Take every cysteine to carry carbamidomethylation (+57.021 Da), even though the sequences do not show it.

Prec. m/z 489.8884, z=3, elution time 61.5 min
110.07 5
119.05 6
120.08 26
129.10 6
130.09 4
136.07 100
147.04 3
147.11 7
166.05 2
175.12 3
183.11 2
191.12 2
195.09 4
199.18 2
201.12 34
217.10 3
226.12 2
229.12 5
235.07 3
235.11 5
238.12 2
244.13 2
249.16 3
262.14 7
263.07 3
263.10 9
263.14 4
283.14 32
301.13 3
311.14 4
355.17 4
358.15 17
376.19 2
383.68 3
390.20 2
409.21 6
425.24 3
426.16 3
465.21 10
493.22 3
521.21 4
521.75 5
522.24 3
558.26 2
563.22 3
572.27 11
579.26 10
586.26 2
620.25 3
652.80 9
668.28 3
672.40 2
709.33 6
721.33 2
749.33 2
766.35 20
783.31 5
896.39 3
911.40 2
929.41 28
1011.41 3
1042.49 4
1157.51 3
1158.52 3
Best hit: YFDIYGHYFDK (prob. 0.99)
Modifications: none; Elemental formula: C73H90N14O19; Error: -5.0 ppm; Matched intensity: 84%; Backbone bonds with an ion: 10 of 10; From protein: Type 2 DNA topoisomerase 6 subunit B (top6B, A0A2L1C7T4); Protein positions: 318-328; Taxon: Methanococcus maripaludis; Residues whose order the peaks leave open: none
Marked peaks: Imm-Y at 136.07 | int DI-CO at 201.12 | a2+ at 283.14 | y7+ at 929.41 | Imm-F at 120.08 | y6+ at 766.35 | int YGH at 358.15 | y4+ at 572.27 | y9++ at 579.26 | y7++ at 465.21 | int FD at 263.10 | y10++ at 652.80 | y1+ at 147.11 | y2+ at 262.14 | y3+ at 409.21 | y5+ at 709.33 | y1-H2O+ at 129.10 | y8++ at 521.75 | int DI at 229.12 | int FD-CO at 235.11 | Imm-H at 110.07 | int GH at 195.09 | y1-NH3+ at 130.09 | b2+ at 311.14 | y8+ at 1042.49 | y5++ at 355.17 | int YGHY at 521.21 | b7+ at 896.39 | int HYFD at 563.22 | b3+ at 426.16 | y9+ isotope at 1158.52 | y6++ at 383.68 | y9+ at 1157.51 | int HY at 301.13 | y2-H2O+ at 244.13 | y6-NH3+ at 749.33 | y7-H2O+ at 911.40

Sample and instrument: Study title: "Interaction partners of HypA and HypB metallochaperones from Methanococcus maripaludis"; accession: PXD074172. The sample under study is from Methanococcus maripaludis. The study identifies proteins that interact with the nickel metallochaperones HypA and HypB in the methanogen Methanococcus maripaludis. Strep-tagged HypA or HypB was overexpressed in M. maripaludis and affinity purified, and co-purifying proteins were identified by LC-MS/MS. Sample details: material: Strep-Tactin affinity-purified protein complexes. Digestion protease: trypsin. The mass spectrometer was Orbitrap Fusion Lumos.